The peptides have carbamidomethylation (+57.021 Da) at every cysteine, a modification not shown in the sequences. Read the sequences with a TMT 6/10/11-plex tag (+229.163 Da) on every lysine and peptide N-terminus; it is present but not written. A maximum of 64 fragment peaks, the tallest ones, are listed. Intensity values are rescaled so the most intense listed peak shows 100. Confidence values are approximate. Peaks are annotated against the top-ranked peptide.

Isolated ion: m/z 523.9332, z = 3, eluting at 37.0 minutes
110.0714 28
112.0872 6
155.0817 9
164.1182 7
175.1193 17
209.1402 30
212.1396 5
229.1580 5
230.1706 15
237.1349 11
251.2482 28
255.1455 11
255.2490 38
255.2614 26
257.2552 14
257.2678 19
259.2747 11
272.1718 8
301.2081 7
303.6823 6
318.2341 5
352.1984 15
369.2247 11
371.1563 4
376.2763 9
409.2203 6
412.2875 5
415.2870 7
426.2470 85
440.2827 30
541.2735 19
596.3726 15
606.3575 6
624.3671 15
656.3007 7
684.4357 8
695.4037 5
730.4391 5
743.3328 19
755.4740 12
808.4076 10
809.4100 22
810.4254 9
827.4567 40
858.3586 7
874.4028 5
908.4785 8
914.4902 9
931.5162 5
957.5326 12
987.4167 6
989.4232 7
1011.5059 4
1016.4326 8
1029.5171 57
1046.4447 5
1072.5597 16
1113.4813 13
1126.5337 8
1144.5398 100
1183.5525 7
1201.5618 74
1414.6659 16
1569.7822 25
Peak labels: 175.12: y1, 272.17: y2, 369.22: y3, 426.25: y4, 541.27: y5, 656.30: y6, 743.33: y7, 858.36: y8, 1016.43: y10, 1113.48: y11, 301.21: b1, 229.16: b2 2+, 827.46: b6, 914.49: b7, 1029.52: b8, 1144.54: b9, 1201.56: b10, 255.15: y2-NH3, 352.20: y3-NH3, 409.22: y4-NH3, 440.28: b2-NH3, 624.37: b4-NH3, 695.40: b5-NH3, 810.43: b6-NH3, 1011.51: b8-H2O, 1126.53: b9-H2O, 1183.55: b10-H2O, 1569.78: precursor, 155.08: int GP, 371.16: int PSAD, 112.09: immonium R-NH3, 230.17: cleaved tag
Assignment: ARPSADSDDGPPR
P(correct): 0.99
Mods: only the fixed ones
Mass error: +2.0 ppm
Intensity explained: 62%
Bonds covered: 11 of 12

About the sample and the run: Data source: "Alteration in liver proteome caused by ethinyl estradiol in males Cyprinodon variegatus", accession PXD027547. The sample comes from Cyprinodon variegatus. Recorded for this sample: run type: fraction series; material: liver; sex: male; TMT mix: 5 ethinyl estradiol 100 ng/L pools and 5 solvent control (DMSO) pools; time: 7 days exposure. The protease used was trypsin. What were the spectra measured on? LTQ Orbitrap Elite.